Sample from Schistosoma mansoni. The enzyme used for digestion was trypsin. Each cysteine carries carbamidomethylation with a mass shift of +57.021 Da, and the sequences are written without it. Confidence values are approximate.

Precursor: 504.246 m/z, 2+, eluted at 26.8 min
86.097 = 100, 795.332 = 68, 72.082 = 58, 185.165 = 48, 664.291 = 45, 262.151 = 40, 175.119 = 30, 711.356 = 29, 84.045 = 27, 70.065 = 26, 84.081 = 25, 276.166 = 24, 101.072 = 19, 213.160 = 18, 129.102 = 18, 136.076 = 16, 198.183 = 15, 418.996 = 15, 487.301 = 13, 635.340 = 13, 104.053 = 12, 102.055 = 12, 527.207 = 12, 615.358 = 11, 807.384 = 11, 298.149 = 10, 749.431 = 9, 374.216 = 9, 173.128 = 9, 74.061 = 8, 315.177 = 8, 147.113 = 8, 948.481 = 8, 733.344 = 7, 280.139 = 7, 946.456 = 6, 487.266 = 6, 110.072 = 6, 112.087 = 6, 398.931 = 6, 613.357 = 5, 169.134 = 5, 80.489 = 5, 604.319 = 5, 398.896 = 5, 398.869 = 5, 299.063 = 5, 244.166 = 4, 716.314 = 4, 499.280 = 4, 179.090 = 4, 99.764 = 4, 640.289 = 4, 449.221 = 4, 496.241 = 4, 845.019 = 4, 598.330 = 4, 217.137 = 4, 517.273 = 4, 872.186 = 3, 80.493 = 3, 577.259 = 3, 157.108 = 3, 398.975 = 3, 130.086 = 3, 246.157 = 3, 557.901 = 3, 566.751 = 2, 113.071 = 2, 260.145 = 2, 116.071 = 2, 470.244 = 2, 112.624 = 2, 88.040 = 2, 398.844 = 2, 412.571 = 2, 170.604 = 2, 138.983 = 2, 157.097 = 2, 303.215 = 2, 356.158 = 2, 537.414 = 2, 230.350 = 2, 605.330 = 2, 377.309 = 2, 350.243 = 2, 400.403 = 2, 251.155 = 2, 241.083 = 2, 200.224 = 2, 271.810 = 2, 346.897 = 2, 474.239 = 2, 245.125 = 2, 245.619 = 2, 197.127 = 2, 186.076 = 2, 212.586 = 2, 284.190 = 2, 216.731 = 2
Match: VLMSEADSR [0.98]
Modified residues: none
Elemental formula: C40H70N12O16S
Calculated monoisotopic mass: 1006.4753 Da
Backbone bonds with an ion: 5 of 8
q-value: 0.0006
Order not shown by the fragments: V1-L2, E5-D7
Identified fragments:
mz,ion
72.082,Imm-V
84.045,Imm-E-H2O
86.097,Imm-L/I
88.040,Imm-D
102.055,Imm-E
104.053,Imm-M
112.087,Imm-R-NH3
157.108,y1-H2O
175.119,y1
185.165,a2
213.160,b2
245.125,y2-NH3
262.151,y2
577.259,y5
664.291,y6
795.332,y7